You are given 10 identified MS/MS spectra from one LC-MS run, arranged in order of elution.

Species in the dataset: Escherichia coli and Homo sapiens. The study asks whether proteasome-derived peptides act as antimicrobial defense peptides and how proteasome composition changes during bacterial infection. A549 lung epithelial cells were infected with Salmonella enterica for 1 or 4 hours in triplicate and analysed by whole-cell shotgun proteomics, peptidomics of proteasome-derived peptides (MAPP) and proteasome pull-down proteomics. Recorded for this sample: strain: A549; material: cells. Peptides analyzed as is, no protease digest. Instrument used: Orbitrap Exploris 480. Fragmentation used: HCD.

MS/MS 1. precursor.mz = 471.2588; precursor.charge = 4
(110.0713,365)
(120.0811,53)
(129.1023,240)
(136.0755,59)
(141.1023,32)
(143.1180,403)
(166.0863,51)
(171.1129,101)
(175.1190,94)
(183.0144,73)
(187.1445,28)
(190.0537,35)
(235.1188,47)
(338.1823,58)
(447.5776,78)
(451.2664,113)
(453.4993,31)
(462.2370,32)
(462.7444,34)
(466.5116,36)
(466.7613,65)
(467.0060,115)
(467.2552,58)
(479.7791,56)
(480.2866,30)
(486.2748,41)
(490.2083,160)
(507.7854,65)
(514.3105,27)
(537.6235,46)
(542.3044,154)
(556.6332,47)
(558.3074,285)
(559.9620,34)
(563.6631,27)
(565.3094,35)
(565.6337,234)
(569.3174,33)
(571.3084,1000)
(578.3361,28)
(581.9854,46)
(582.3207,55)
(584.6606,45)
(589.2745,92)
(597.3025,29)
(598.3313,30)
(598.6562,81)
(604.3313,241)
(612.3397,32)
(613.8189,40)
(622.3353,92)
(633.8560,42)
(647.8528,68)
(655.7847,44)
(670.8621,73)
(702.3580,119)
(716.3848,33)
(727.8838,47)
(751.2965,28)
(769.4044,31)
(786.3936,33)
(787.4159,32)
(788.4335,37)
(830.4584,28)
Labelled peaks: 110.0713 immonium H, 136.0755 immonium Y, 143.1180 a2, 171.1129 b2, 175.1190 y1, 338.1823 y2, 447.5776 y11 3+, 451.2664 y3, 453.4993 y15 4+, 466.7613 prec-H2O 4+, 467.0060 prec-NH3 4+, 467.2552 prec-NH3 4+ 13C, 507.7854 y8 2+, 514.3105 a5, 537.6235 y13 3+, 542.3044 b5, 558.3074 y9 2+, 571.3084 y14 3+, 604.3313 y15 3+, 612.3397 b11 2+, 613.8189 y10-NH3 2+, 622.3353 y10 2+, 647.8528 b12 2+, 670.8621 y11 2+, 716.3848 b13 2+, 727.8838 y12 2+, 787.4159 y6
Ranking:
#1 AVTRNPQTARQAHLYR 99%
Mods: none
Elemental formula: C80H132N30O23
Protein match: Pyruvate kinase PKM (PKM, P14618)
Protein positions: 452-467

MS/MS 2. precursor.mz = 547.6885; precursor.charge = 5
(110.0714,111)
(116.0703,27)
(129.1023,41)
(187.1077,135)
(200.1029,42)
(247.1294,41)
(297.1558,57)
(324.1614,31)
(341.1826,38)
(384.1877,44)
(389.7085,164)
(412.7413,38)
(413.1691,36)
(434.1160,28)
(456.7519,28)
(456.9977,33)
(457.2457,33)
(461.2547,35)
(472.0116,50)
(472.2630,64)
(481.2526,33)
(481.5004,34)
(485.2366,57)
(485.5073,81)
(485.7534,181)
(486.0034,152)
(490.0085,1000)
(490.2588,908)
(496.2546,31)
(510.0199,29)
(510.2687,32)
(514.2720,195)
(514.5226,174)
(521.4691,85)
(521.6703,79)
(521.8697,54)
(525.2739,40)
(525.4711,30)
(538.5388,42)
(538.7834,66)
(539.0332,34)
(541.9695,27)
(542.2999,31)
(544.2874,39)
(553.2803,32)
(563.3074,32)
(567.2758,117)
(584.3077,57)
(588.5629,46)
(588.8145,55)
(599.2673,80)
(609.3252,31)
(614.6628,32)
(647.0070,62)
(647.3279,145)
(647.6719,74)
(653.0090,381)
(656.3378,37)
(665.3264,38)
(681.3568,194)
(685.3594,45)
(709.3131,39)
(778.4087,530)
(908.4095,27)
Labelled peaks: 110.0714 immonium H, 247.1294 y2, 341.1826 y6 2+, 384.1877 y3, 389.7085 y7 2+, 485.2366 y4, 544.2874 prec-NH3 5+, 567.2758 b10 2+, 584.3077 y5, 614.6628 b16 3+, 653.0090 b17 3+, 681.3568 y6, 685.3594 b18 3+, 778.4087 y7
Ranking:
#1 NFGRSRSAQEPARKKQDPPVTHDL 90%
Mods: none
Elemental formula: C116H188N40O37
Protein match: DnaJ homolog subfamily B member 1 (DNAJB1, P25685)
Protein positions: 145-168

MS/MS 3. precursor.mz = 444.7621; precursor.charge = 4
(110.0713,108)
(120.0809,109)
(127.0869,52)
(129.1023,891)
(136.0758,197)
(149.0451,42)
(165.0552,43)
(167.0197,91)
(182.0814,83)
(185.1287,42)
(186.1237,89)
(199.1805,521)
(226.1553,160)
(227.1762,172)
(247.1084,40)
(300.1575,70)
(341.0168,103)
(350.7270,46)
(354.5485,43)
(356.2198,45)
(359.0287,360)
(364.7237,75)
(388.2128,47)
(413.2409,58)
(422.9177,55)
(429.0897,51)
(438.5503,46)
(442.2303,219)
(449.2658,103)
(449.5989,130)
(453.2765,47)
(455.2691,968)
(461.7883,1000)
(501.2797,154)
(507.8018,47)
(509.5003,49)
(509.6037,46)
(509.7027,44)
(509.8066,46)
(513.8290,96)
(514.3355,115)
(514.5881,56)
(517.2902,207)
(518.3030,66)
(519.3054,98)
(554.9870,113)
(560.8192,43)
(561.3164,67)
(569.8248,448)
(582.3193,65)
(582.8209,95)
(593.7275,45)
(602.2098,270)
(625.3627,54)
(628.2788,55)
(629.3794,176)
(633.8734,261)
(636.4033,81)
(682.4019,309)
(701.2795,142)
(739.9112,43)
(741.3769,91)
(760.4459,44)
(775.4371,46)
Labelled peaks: 110.0713 immonium H, 185.1287 internal IA, 186.1237 internal GK, 199.1805 a2, 226.1553 internal PK, 227.1762 b2, 300.1575 internal IAD, 413.2409 b4, 422.9177 y11 3+, 442.2303 internal DPKT, 453.2765 y8-NH3 2+, 455.2691 y12 3+, 461.7883 y8 2+, 517.2902 y14 3+, 519.3054 y9 2+, 554.9870 y15 3+, 560.8192 y10-H2O 2+, 561.3164 y10-NH3 2+, 569.8248 y10 2+, 625.3627 y11-NH3 2+, 633.8734 y11 2+, 682.4019 y12 2+, 739.9112 y13 2+, 775.4371 y14 2+
Ranking:
#1 IIADPKTDHRLGKVGR 99%
Mods: none
Elemental formula: C77H134N26O22
Protein match: RNA transcription, translation and transport factor protein (RTRAF, Q9Y224)
Protein positions: 229-244

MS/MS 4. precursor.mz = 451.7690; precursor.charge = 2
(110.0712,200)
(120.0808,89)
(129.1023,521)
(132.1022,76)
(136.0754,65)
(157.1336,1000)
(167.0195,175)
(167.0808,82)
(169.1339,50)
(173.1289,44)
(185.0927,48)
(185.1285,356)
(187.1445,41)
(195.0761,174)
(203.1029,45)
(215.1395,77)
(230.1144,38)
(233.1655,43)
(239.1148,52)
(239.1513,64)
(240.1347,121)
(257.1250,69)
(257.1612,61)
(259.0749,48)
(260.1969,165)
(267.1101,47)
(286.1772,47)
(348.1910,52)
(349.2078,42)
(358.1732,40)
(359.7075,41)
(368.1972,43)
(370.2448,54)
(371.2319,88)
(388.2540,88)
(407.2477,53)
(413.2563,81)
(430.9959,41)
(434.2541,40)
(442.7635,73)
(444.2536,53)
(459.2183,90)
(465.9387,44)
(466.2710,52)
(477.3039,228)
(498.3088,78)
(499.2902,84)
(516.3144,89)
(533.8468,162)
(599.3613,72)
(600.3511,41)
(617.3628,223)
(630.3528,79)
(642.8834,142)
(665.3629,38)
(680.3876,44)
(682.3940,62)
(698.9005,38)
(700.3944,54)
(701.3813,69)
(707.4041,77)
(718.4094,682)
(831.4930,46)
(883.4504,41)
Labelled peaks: 132.1022 y1, 157.1336 a2, 185.0927 internal TT-H2O, 185.1285 b2, 187.1445 internal LT-CO, 203.1029 internal TT, 215.1395 internal LT, 230.1144 internal TQ, 257.1250 internal QQ, 257.1612 internal QK, 260.1969 y2, 286.1772 b3, 358.1732 internal TQQ, 359.7075 y6 2+, 370.2448 y3-H2O, 371.2319 y3-NH3, 388.2540 y3, 407.2477 y7-H2O 2+, 442.7635 prec-H2O 2+, 459.2183 internal TTQQ, 499.2902 y4-NH3, 516.3144 y4, 617.3628 y5, 700.3944 y6-H2O, 701.3813 y6-NH3, 718.4094 y6, 831.4930 y7
Ranking:
#1 ALTTQQKL 99%
Mods: none
Elemental formula: C39H71N11O13
Protein match: Acyl-protein thioesterase 1 (LYPLA1, O75608)
Protein positions: 129-136

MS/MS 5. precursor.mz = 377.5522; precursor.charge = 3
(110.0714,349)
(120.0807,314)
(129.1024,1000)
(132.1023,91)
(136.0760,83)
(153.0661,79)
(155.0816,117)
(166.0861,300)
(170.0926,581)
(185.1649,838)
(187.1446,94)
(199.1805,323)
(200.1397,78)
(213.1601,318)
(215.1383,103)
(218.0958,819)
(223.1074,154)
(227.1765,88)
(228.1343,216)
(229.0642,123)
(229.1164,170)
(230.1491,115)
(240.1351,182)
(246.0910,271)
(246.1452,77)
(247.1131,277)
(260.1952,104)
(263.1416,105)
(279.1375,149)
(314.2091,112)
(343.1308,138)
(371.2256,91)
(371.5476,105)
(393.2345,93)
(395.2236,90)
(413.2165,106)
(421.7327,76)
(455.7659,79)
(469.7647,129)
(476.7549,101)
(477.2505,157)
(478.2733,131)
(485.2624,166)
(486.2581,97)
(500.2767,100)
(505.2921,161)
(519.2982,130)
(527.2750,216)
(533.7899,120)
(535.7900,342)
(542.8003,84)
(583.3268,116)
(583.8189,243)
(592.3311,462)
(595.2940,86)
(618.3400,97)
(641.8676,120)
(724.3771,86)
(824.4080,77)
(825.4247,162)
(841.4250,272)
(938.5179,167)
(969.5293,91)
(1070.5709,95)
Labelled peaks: 132.1023 y1, 260.1952 y2, 371.2256 y3-H2O, 371.5476 prec-H2O 3+, 500.2767 b5
Ranking:
#1 QAAKTEIEKL 90%
Mods: none
Elemental formula: C49H87N13O17
Protein match: Proteasome subunit alpha type-3 (PSMA3, P25788)
Protein positions: 171-180

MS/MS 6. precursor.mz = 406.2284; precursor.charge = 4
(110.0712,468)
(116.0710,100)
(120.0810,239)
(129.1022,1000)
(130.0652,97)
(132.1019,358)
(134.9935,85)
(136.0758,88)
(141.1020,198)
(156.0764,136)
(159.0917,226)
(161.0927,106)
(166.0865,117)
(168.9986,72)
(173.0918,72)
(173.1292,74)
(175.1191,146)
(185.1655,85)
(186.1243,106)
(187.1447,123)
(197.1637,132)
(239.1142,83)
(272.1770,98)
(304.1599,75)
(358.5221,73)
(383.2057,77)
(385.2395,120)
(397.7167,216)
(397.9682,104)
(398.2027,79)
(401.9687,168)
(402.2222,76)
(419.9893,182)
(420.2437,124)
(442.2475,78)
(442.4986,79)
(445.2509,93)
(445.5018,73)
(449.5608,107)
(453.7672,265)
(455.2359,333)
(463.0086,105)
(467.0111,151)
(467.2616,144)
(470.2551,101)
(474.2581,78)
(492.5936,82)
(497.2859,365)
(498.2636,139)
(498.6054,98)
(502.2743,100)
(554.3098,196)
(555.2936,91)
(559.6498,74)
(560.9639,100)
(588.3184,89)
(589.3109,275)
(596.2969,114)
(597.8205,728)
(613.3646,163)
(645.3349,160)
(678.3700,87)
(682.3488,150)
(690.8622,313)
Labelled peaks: 110.0712 immonium H, 159.0917 immonium W, 175.1191 y1, 383.2057 internal RPE, 385.2395 y6 2+, 401.9687 prec-NH3 4+, 402.2222 prec-NH3 4+ 13C, 445.2509 y7-NH3 2+, 453.7672 y7 2+, 497.2859 y8 2+, 498.2636 b4-NH3, 498.6054 y12 3+, 554.3098 y9 2+, 589.3109 y10-NH3 2+, 597.8205 y10 2+, 613.3646 y5, 682.3488 y11-NH3 2+, 690.8622 y11 2+
Ranking:
#1 KLWSNSHRPELVR 99%
Mods: none
Elemental formula: C72H116N24O19
Protein match: Aldo-keto reductase family 1 member C2 (AKR1C2, P52895)
Protein positions: 84-96

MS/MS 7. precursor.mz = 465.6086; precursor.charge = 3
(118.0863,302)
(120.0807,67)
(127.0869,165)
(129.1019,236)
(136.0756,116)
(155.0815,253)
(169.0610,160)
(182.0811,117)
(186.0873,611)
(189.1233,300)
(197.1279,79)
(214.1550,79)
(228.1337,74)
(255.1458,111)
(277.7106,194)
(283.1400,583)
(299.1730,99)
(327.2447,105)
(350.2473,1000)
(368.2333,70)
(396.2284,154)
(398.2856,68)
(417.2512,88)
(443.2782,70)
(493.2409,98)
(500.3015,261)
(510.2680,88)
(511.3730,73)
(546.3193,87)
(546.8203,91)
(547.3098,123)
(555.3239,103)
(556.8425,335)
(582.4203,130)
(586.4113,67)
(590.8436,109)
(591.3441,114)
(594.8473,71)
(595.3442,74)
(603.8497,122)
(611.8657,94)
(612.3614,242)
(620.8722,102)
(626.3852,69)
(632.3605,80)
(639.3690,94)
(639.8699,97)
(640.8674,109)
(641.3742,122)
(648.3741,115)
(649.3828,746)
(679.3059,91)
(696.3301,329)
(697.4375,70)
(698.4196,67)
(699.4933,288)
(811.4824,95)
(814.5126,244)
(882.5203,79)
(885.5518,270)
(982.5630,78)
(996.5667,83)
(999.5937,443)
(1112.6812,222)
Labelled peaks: 118.0863 y1, 127.0869 a2, 155.0815 b2, 186.0873 internal GQ, 189.1233 y2, 228.1337 internal LN, 255.1458 a3, 283.1400 b3, 299.1730 internal GQL, 350.2473 y6 2+, 396.2284 b4, 398.2856 internal LRK, 443.2782 y8 2+, 493.2409 b5-NH3, 500.3015 y9 2+, 510.2680 b5, 511.3730 internal LRKL, 547.3098 b10 2+, 556.8425 y10 2+, 594.8473 b11-H2O 2+, 595.3442 b11-H2O 2+ 13C, 603.8497 b11 2+, 611.8657 y11-H2O 2+, 612.3614 y11-NH3 2+, 620.8722 y11 2+, 639.3690 b12 2+, 639.8699 b12 2+ 13C, 640.8674 y12-NH3 2+, 641.3742 y12-NH3 2+ 13C, 649.3828 y12 2+, 679.3059 b7-NH3, 696.3301 b7, 699.4933 y6, 814.5126 y7, 885.5518 y8, 982.5630 y9-NH3, 999.5937 y9, 1112.6812 y10
Ranking:
#1 PGQLNADLRKLAV 99%
Mods: none
Elemental formula: C61H107N19O18

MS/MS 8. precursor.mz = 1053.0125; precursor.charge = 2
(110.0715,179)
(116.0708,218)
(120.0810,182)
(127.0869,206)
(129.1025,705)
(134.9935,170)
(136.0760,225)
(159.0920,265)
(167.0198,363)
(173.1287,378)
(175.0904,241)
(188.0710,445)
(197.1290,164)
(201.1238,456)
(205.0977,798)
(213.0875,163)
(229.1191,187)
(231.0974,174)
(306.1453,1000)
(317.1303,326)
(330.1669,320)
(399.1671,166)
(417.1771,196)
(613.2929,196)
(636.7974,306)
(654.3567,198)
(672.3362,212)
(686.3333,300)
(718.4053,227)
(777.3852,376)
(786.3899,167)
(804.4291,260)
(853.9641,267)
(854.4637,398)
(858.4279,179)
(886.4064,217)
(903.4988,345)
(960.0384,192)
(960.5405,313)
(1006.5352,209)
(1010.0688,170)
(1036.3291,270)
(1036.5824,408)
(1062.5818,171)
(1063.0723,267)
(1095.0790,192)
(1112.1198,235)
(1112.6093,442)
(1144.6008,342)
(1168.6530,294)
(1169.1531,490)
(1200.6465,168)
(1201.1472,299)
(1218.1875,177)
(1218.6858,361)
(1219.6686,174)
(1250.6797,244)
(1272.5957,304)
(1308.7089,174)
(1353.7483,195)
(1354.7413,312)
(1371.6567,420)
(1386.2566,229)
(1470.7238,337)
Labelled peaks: 159.0920 immonium W, 205.0977 y1, 306.1453 y2, 330.1669 internal TVE, 417.1771 y3-H2O, 613.2929 b6, 636.7974 b11 2+, 686.3333 b12 2+, 777.3852 b14-H2O 2+, 786.3899 b14 2+, 886.4064 b8, 1272.5957 b11, 1371.6567 b12, 1470.7238 b13
Ranking:
#1 LADQGQSWKEEVVTVETW 90%
Mods: none
Elemental formula: C94H141N23O32
Protein match: Glutathione S-transferase P (GSTP1, P09211)
Protein positions: 22-39

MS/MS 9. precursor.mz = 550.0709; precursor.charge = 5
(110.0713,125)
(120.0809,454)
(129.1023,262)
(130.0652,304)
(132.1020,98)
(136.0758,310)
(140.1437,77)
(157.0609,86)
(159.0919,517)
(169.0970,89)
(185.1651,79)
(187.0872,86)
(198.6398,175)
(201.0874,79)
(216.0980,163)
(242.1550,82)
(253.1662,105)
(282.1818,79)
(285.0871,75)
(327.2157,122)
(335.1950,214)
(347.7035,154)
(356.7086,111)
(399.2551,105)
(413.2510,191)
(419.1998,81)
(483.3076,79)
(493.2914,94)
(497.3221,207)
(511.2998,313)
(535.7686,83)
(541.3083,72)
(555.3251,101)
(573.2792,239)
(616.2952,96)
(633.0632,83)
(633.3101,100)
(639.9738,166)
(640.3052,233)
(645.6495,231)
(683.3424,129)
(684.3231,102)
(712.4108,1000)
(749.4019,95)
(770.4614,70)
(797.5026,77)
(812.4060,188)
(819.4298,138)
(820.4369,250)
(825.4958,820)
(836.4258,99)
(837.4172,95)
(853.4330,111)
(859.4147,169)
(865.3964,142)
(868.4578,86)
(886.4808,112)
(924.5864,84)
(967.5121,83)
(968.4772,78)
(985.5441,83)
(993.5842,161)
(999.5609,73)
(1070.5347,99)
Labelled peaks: 110.0713 immonium H, 120.0809 immonium F, 136.0758 immonium Y, 159.0919 immonium W, 201.0874 y2-NH3, 253.1662 b2-NH3, 327.2157 b3, 483.3076 a5, 493.2914 b5-H2O, 511.2998 b5, 535.7686 y9 2+, 645.6495 y15 3+, 749.4019 y6, 812.4060 b7, 836.4258 y7, 865.3964 internal PFRDWY, 1070.5347 y9
Ranking:
#1 LRGPSWDPFRDWYPHSRLFDQA 90%
Mods: none
Elemental formula: C128H176N36O33
Protein match: Heat shock protein beta-1 (HSPB1, P04792)
Protein positions: 11-32

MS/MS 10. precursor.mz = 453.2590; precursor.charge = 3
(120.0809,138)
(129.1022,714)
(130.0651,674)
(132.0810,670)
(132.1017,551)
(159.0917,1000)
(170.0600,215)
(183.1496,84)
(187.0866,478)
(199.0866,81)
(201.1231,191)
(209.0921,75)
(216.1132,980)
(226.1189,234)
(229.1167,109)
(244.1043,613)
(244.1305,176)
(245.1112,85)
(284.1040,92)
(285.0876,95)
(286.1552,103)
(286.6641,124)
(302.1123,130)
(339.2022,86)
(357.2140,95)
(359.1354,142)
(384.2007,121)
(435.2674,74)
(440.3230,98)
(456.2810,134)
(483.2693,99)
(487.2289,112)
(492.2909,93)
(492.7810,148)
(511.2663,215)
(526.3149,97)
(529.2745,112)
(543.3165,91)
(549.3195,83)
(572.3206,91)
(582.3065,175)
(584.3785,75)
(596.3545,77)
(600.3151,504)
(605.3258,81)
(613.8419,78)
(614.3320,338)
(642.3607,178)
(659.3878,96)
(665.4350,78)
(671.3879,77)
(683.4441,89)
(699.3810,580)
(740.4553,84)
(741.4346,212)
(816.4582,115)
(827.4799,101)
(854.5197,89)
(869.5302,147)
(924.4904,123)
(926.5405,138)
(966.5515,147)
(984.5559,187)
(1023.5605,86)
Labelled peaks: 132.1017 y1, 159.0917 immonium W, 216.1132 a2, 229.1167 y2-NH3, 244.1043 b2, 244.1305 internal DK, 286.1552 internal VW, 302.1123 internal WD, 357.2140 internal DKL, 359.1354 b3, 440.3230 internal LVKV, 456.2810 internal DKLV, 487.2289 b4, 549.3195 y9-NH3 2+, 572.3206 a5, 582.3065 b5-H2O, 600.3151 b5, 605.3258 b10-NH3 2+, 613.8419 b10 2+, 642.3607 y5-NH3, 659.3878 y5, 671.3879 a6, 699.3810 b6, 741.4346 y6-NH3, 827.4799 b7, 854.5197 y7-NH3, 926.5405 b8
Ranking:
#1 GWDKLVKVWNL 99%
Mods: none
Elemental formula: C66H100N16O15
Protein match: Small ribosomal subunit protein RACK1 (RACK1, P63244)
Protein positions: 169-179